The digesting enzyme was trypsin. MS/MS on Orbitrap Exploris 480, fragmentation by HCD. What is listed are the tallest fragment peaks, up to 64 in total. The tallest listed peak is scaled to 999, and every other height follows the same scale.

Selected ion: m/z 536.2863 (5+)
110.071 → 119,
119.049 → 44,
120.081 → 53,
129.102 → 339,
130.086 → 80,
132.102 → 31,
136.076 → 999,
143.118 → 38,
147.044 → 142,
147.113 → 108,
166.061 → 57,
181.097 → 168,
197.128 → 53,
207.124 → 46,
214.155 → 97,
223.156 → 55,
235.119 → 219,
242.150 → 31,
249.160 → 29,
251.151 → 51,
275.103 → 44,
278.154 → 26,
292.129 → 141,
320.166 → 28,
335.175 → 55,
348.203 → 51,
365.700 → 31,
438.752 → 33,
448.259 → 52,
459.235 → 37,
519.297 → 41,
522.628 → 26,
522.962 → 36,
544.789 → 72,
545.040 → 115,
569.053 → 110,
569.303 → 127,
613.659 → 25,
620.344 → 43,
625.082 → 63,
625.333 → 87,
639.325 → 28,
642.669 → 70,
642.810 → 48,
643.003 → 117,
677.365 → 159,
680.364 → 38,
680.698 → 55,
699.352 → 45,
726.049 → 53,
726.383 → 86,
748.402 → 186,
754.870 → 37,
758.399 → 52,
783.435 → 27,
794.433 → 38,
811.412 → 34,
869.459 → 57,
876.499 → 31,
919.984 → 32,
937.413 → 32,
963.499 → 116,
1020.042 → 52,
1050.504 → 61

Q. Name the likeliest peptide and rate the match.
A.
1) YQIPHISTGDMFRAAIKAGTALGMK [high, 99%]

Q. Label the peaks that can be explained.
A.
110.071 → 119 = imm H,
119.049 → 44 = ?,
120.081 → 53 = imm F,
129.102 → 339 = y1-H2O,
130.086 → 80 = y1-NH3,
132.102 → 31 = ?,
136.076 → 999 = imm Y,
143.118 → 38 = ?,
147.044 → 142 = ?,
147.113 → 108 = y1,
166.061 → 57 = ?,
181.097 → 168 = ?,
197.128 → 53 = ?,
207.124 → 46 = int. PH-CO,
214.155 → 97 = int. QI-CO,
223.156 → 55 = int. HI-CO,
235.119 → 219 = int. PH,
242.150 → 31 = int. QI,
249.160 → 29 = ?,
251.151 → 51 = int. HI,
275.103 → 44 = b2-NH3,
278.154 → 26 = y2,
292.129 → 141 = b2,
320.166 → 28 = b5++,
335.175 → 55 = y3,
348.203 → 51 = int. IPH,
365.700 → 31 = y8-H2O++,
438.752 → 33 = y9++,
448.259 → 52 = y4,
459.235 → 37 = ?,
519.297 → 41 = y5,
522.628 → 26 = y15+++,
522.962 → 36 = y15+++ 13C,
544.789 → 72 = ?,
545.040 → 115 = ?,
569.053 → 110 = ?,
569.303 → 127 = ?,
613.659 → 25 = y18+++,
620.344 → 43 = y6,
625.082 → 63 = ?,
625.333 → 87 = ?,
639.325 → 28 = b5,
642.669 → 70 = y19+++,
642.810 → 48 = ?,
643.003 → 117 = y19+++ 13C,
677.365 → 159 = y7,
680.364 → 38 = y20+++,
680.698 → 55 = y20+++ 13C,
699.352 → 45 = ?,
726.049 → 53 = y21+++,
726.383 → 86 = y21+++ 13C,
748.402 → 186 = y8,
754.870 → 37 = ?,
758.399 → 52 = y22+++,
783.435 → 27 = y15++,
794.433 → 38 = ?,
811.412 → 34 = ?,
869.459 → 57 = y17++,
876.499 → 31 = y9,
919.984 → 32 = y18++,
937.413 → 32 = ?,
963.499 → 116 = y19++,
1020.042 → 52 = y20++,
1050.504 → 61 = ?

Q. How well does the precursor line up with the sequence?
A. Calculation gives m/z 536.2849, hence an error of +2.7 ppm.

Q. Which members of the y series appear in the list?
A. y1, y2, y3, y4, y5, y6, y7, y8, y9, y15, y17, y18, y19, y20, y21 and y22.